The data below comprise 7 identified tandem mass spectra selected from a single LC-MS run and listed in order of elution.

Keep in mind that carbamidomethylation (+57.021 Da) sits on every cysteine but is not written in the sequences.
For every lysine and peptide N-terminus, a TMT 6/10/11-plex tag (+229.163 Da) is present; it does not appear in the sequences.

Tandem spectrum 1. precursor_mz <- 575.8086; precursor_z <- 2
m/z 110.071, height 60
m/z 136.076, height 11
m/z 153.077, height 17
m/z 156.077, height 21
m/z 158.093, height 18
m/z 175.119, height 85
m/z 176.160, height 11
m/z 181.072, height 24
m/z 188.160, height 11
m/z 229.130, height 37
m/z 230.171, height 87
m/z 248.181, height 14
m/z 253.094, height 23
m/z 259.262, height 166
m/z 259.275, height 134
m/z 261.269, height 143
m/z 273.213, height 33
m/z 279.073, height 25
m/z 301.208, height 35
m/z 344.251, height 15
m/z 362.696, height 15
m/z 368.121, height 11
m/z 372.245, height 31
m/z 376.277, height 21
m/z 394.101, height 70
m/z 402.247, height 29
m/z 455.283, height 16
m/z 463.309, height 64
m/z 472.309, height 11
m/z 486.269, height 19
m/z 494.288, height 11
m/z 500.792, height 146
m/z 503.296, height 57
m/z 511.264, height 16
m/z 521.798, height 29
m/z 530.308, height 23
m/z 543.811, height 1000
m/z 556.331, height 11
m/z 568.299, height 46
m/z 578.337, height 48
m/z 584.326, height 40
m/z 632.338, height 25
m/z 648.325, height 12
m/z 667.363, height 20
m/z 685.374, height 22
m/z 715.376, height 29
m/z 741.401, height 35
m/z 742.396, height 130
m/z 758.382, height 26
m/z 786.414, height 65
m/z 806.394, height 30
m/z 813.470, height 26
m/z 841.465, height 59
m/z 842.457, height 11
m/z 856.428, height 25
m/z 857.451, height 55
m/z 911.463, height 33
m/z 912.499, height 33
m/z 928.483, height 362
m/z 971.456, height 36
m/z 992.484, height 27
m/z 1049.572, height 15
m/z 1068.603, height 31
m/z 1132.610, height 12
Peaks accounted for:
158.09 → y1-NH3
175.12 → y1
229.13 → y2-NH3
230.17 → whole tag
273.21 → a1
301.21 → b1
344.25 → a2
372.25 → b2
402.25 → y4
455.28 → b3-CH4SO
486.27 → y5-NH3
503.30 → y5
543.81 → precursor-CH4SO²⁺
584.33 → b4-CH4SO
632.34 → y6
648.33 → b4
685.37 → b5-CH4SO
715.38 → y7-CH4SO
742.40 → b6-CH4SO
786.41 → y8-CH4SO
806.39 → b6
841.47 → b7-CH4SO
912.50 → b8-CH4SO
ID: AAM[Oxidation]ETGVAR
Match confidence: 90%
Lower-ranked matches: -

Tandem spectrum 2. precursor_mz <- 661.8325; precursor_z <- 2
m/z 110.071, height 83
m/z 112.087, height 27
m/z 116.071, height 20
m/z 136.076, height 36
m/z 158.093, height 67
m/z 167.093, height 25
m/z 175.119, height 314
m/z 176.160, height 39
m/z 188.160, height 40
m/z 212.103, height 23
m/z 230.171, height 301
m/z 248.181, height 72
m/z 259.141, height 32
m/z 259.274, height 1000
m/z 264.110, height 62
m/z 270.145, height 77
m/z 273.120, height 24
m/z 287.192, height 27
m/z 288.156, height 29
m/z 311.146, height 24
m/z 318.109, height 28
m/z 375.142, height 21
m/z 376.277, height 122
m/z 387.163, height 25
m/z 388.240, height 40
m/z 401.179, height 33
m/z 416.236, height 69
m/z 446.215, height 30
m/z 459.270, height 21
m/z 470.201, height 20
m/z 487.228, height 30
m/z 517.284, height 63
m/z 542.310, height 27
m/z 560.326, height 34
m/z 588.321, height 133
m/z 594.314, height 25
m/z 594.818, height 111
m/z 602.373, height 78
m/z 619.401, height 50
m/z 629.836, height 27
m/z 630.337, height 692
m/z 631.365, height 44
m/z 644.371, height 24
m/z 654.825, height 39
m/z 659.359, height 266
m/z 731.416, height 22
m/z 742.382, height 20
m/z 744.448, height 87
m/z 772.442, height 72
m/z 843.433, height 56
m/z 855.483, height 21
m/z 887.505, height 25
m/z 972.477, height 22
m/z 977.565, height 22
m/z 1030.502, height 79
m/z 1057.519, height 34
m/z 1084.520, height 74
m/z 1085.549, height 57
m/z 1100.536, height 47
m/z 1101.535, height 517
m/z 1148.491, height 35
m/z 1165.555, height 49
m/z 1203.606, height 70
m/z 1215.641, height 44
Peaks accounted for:
112.09 → imm(R-NH3)
158.09 → y1-NH3
175.12 → y1
230.17 → whole tag
273.12 → y2-NH3
287.19 → b1
387.16 → y3-NH3
388.24 → a2
416.24 → b2
487.23 → y4-CH4SO
517.28 → b3
560.33 → a4
588.32 → b4
629.84 → precursor-CH4SO²⁺
631.37 → a5
659.36 → b5
742.38 → y7-CH4SO
744.45 → a6
772.44 → b6
843.43 → y8-CH4SO
855.48 → b7-CH4SO
972.48 → y9-CH4SO
ID: GETAAIM[Oxidation]NDR
Match confidence: 99%
Lower-ranked matches: -

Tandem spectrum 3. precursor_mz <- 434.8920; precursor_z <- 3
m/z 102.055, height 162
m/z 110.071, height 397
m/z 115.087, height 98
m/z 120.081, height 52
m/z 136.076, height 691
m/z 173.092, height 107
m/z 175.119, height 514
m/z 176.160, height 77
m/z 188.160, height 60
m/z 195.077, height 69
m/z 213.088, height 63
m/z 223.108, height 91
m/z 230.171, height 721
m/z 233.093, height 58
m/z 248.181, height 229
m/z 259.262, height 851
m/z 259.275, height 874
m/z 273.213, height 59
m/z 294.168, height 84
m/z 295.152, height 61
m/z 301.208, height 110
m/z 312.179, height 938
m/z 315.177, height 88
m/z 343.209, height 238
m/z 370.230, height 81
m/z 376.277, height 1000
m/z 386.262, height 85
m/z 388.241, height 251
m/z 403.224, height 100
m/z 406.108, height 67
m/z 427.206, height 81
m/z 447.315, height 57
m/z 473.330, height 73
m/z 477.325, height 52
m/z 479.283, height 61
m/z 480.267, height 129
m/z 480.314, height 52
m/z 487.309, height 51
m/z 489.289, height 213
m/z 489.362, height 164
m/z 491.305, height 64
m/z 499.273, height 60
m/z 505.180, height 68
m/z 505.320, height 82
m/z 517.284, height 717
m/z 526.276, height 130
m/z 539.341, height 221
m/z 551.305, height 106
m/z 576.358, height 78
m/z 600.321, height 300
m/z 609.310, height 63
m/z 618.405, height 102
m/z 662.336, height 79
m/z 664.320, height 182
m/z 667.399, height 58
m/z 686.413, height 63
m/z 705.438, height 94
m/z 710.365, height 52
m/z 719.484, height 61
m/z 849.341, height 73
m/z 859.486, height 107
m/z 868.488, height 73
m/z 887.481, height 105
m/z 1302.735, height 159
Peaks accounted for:
102.06 → imm(E)
110.07 → imm(H)
175.12 → y1
230.17 → whole tag
273.21 → a1
294.17 → y2-H2O
295.15 → y2-NH3
301.21 → b1
312.18 → y2
370.23 → b2-H2O
388.24 → b2
427.21 → y3
489.29 → a3
499.27 → b3-H2O
517.28 → b3
526.28 → y4
600.32 → b4-CH4SO
664.32 → b4
ID: ASEM[Oxidation]IVDHR
Match confidence: 99%
Lower-ranked matches: -

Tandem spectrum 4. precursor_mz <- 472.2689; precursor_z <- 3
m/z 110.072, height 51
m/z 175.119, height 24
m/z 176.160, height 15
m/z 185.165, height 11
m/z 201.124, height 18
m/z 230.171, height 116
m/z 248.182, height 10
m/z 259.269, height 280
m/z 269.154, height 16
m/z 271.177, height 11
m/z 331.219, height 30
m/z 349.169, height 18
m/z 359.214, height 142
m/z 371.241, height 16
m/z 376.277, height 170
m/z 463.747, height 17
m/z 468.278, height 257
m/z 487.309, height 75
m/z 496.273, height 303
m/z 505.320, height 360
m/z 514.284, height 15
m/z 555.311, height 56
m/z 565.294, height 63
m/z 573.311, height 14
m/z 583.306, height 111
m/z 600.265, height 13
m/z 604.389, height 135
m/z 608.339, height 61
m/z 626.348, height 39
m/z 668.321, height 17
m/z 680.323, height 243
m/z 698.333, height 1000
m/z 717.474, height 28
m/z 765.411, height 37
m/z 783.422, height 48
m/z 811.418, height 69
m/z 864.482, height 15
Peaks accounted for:
110.07 → imm(H)
230.17 → whole tag
331.22 → a1
359.21 → b1
376.28 → y1
468.28 → a2
487.31 → y2-H2O
496.27 → b2
505.32 → y2
555.31 → a3
565.29 → b3-H2O
583.31 → b3
604.39 → y3
680.32 → b4-H2O
698.33 → b4
717.47 → y4
783.42 → a5
811.42 → b5
ID: EHSDLVEK
Match confidence: 99%
Lower-ranked matches: -

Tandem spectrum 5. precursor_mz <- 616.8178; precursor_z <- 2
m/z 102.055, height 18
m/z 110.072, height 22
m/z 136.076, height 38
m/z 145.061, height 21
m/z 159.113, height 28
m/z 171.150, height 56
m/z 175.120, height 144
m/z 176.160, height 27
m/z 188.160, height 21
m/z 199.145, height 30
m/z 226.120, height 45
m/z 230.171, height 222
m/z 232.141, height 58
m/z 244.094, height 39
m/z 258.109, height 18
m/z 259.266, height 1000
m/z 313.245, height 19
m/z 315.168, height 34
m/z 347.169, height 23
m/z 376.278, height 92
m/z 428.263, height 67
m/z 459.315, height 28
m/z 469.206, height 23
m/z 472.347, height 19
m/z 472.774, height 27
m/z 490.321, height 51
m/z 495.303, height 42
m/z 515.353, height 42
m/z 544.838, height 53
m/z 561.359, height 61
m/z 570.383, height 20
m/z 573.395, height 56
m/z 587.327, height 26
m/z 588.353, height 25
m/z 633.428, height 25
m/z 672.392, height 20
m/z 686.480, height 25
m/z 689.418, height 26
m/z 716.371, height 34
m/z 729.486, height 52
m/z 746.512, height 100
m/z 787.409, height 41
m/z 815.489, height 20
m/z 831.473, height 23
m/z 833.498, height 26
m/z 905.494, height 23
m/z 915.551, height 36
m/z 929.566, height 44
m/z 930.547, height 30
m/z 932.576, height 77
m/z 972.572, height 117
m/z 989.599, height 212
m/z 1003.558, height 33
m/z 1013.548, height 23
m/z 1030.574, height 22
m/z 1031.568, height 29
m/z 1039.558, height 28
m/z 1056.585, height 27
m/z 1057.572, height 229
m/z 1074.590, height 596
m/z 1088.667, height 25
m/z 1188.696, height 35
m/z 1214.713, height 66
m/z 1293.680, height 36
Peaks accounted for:
102.06 → imm(E)
175.12 → y1
230.17 → whole tag
232.14 → y2
347.17 → y3
587.33 → b3
716.37 → b4
787.41 → b5
ID: ELDEAVDGR
Match confidence: 90%
Lower-ranked matches: -

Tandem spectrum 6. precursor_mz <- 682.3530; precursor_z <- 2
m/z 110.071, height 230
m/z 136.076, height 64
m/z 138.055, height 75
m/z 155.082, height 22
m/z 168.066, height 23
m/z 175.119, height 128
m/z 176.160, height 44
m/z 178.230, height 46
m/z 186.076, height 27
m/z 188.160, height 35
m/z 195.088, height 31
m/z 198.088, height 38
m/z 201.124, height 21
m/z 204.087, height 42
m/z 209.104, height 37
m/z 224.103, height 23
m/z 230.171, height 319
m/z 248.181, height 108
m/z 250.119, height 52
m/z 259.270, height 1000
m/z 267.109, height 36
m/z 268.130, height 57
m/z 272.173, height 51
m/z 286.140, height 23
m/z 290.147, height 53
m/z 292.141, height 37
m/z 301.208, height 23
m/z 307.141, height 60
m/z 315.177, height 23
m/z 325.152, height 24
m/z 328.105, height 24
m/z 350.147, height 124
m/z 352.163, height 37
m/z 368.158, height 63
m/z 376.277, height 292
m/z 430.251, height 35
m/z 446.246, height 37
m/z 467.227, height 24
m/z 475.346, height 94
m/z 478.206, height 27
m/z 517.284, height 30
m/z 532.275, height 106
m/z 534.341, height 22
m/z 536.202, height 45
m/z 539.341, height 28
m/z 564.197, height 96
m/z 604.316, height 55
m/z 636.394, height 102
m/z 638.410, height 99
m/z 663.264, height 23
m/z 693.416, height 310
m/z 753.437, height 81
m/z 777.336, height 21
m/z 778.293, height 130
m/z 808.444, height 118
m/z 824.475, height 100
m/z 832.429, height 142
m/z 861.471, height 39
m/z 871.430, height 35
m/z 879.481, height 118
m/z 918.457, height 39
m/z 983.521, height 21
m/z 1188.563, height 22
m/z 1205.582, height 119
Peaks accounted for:
175.12 → y1
230.17 → whole tag
290.15 → y2
446.25 → b2
517.28 → b3
532.28 → y4
604.32 → b4
832.43 → b6
918.46 → y8
ID: SEASIDLEDR
Match confidence: 90%
Lower-ranked matches: -

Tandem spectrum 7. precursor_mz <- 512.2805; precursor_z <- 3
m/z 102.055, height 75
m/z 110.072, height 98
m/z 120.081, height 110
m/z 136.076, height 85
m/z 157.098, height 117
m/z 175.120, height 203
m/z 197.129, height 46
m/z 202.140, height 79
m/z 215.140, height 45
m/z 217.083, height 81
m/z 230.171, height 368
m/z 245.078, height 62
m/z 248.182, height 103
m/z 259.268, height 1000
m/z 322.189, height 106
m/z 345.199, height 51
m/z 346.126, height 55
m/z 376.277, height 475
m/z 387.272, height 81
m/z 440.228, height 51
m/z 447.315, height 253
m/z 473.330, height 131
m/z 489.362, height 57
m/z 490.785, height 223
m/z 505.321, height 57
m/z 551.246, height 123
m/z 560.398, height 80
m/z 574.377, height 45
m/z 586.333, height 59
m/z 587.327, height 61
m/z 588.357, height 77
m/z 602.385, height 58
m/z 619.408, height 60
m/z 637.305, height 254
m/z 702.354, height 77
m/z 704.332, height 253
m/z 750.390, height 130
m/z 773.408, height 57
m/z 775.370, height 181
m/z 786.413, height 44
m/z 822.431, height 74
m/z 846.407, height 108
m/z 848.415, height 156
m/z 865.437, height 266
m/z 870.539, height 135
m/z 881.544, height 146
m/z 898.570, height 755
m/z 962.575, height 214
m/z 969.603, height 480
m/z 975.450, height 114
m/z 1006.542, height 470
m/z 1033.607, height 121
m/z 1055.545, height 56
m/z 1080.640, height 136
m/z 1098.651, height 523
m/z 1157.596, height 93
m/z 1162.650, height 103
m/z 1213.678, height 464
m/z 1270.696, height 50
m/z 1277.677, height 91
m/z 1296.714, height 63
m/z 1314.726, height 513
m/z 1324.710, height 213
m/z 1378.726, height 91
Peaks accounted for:
102.06 → imm(E)
230.17 → whole tag
376.28 → y1
447.32 → y2
560.40 → y3
704.33 → b4
775.37 → b5
846.41 → b6
975.45 → b7
ID: TEEDAAELAK
Match confidence: 90%
Lower-ranked matches: -

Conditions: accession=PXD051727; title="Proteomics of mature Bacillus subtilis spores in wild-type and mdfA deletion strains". Sample source (organism): Bacillus subtilis PY79. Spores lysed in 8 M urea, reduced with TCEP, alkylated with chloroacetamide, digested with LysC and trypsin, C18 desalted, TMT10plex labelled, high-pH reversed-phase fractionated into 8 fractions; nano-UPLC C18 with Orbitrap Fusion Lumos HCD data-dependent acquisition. Enzyme: trypsin.